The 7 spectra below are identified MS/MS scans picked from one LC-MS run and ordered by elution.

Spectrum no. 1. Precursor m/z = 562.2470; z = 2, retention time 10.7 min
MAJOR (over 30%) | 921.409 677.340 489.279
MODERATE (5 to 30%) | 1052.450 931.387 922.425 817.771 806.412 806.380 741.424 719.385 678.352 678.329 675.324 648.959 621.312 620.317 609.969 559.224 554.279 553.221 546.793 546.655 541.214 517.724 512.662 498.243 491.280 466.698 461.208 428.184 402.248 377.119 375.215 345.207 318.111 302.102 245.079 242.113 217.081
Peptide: AMDEGMSQVR
Estimated confidence: almost certain, 99%
Close rivals: -
Modified residues: none
Precursor mass error: -0.3 ppm
Share of listed intensity explained: 59%
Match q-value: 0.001
Precursor neutral mass: 1122.479 Da
Annotated peaks: y8 = 921.409, y6 = 677.340, y4 = 489.279, y5 = 620.317, y3 = 402.248, y7 = 806.380, DE-CO internal = 217.081, y8^2 = 461.208, y9-H2O^2 = 517.724, y9 = 1052.450, DE internal = 245.079, b3 = 318.111

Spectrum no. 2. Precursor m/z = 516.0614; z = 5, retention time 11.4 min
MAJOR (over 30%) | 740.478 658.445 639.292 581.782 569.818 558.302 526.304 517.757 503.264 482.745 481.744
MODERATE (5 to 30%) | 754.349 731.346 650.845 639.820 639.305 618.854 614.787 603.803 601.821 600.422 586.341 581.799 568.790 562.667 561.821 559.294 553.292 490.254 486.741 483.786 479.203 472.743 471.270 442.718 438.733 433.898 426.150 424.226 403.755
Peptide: ARERFSQSAEDPSSSHM[+15.9949]GIKIRA
Estimated confidence: highly likely, 90%
Close rivals: -
Modified residues: oxidation on M17
Precursor mass error: +5.6 ppm
Share of listed intensity explained: 43%
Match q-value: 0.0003
Protein match: Seminal vesicle secretory protein 5 (Svs5, P30933)
Precursor neutral mass: 2575.271 Da
Annotated peaks: b11^2 = 639.292, b10^2 = 581.782, y10^2 = 558.302, b8^2 = 481.744, y10-CH4SO^2 = 526.304, y7-CH4SO = 740.478, y11-CH4SO^2 = 569.818, y11^2 = 601.821, y12^3 = 433.898, y8^2 = 471.270, b8-H2O^2 = 472.743, y5 = 600.422, b13^2 = 731.346

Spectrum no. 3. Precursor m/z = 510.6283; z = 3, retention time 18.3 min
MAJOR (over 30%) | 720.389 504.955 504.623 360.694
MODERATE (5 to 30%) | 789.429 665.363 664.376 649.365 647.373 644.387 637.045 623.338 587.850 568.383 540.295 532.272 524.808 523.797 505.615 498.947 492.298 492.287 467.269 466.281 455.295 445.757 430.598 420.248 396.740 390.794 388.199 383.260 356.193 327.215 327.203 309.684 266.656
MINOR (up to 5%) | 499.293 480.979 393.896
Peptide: QNLKPTKPMRFLG
Estimated confidence: almost certain, 99%
Close rivals: -
Modified residues: none
Precursor mass error: +5.4 ppm
Share of listed intensity explained: 73%
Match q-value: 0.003
Protein match: Phosphoglycerate mutase 2 (Pgam2, O70250)
Precursor neutral mass: 1528.863 Da
Annotated peaks: y6 = 720.389, precursor-NH3^3 = 504.955, precursor-H2O^3 = 504.623, y6^2 = 360.694, b7-H2O^2 = 396.740, y9^2 = 523.797, y5 = 623.338, KPT internal = 327.203, b4-NH3 = 467.269, PMRF internal = 532.272, y11^2 = 644.387, b4-H2O = 466.281, y10^2 = 587.850, b6-H2O = 664.376, b3 = 356.193, b6-NH3 = 665.363, b8-NH3^2 = 445.757, y4 = 492.298

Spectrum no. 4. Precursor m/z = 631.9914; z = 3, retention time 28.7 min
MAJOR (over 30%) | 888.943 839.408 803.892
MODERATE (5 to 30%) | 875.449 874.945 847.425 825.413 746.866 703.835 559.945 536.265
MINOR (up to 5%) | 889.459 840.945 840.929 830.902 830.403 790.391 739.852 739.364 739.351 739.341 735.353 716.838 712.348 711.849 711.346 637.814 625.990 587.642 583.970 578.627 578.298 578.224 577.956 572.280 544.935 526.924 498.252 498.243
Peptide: TVFDRDNNRVGFANAVV
Estimated confidence: highly likely, 90%
Close rivals: -
Modified residues: none
Precursor mass error: +1.6 ppm
Share of listed intensity explained: 69%
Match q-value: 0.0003
Protein match: Cathepsin D (Ctsd, P18242)
Precursor neutral mass: 1892.952 Da
Annotated peaks: b15^2 = 839.408, b14^2 = 803.892, b16^2 = 888.943, b13^2 = 746.866, y15^2 = 847.425, b15-NH3^2 = 830.902, b12^2 iso2 = 712.348, b12^2 iso1 = 711.849, b11^2 = 637.814, b15-H2O^2 = 830.403, b12^2 = 711.346, precursor-H2O^3 = 625.990

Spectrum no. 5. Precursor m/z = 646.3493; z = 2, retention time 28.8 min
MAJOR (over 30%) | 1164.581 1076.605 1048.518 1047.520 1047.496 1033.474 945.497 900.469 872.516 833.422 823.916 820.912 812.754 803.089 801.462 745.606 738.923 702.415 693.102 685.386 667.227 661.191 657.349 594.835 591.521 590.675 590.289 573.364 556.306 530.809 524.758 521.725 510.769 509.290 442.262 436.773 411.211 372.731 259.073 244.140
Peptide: SQFGAVEKAEII
Estimated confidence: almost certain, 98%
Close rivals: -
Modified residues: none
Precursor mass error: +1.6 ppm
Share of listed intensity explained: 26%
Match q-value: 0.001
Protein match: Heterogeneous nuclear ribonucleoprotein A0 (Hnrnpa0, Q9CX86)
Precursor neutral mass: 1290.684 Da
Annotated peaks: y7 = 801.462, y5 = 573.364, y6-NH3 = 685.386, b10 iso1 = 1048.518, y8 = 872.516, b9-H2O = 900.469, b10 = 1047.520, y6 = 702.415, b6 = 590.289, y10 = 1076.605

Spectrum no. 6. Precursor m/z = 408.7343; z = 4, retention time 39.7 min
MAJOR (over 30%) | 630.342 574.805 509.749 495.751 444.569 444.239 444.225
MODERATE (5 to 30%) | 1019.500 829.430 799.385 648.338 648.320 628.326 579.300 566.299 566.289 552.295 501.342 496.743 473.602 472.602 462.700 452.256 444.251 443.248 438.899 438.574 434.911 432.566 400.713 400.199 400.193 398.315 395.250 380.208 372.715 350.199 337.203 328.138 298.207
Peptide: RVRMSADAMLKALLG
Estimated confidence: highly likely, 90%
Close rivals: -
Modified residues: none
Precursor mass error: +4.3 ppm
Share of listed intensity explained: 37%
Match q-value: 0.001
Protein match: Troponin I, fast skeletal muscle (Tnni2, P13412)
Precursor neutral mass: 1630.908 Da
Annotated peaks: b5 = 630.342, b9^2 = 509.749, b8^2 = 444.225, b12^3 iso1 = 444.569, b12^3 = 444.239, y5 = 501.342, b10^2 = 566.289, b3-NH3 = 395.250, b7-NH3 = 799.385, b7-NH3^2 = 400.199

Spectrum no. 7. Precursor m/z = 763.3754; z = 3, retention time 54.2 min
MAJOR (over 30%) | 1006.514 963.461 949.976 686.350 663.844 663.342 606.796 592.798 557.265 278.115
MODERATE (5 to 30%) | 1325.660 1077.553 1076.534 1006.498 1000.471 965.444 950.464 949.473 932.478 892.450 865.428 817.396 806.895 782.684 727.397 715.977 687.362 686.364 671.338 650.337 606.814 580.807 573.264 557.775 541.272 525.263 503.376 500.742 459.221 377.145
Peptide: MGYPHISVNNVLPVFDNLMQ
Estimated confidence: highly likely, 90%
Close rivals: -
Modified residues: none
Precursor mass error: -3.7 ppm
Share of listed intensity explained: 55%
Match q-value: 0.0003
Precursor neutral mass: 2287.104 Da
Annotated peaks: y8 = 963.461, b10^2 = 557.265, b11^2 = 606.796, b12^2 iso1 = 663.844, b17^2 iso1 = 949.976, b12^2 = 663.342, y2 = 278.115, PVFDNL internal = 686.350, b17^2 = 949.473, y9 = 1076.534, b16^2 = 892.450, PVFDN internal = 573.264, PVFD internal = 459.221, FDN internal = 377.145, b12 = 1325.660

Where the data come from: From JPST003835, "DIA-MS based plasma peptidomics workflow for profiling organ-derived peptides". Species of origin: Mus musculus. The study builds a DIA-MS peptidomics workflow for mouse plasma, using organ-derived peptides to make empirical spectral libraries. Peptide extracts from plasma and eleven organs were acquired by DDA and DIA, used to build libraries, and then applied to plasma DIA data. Recorded for this sample: material: muscle; extract: endogenous peptide extract. No protease was added before measurement. Acquired on timsTOF HT.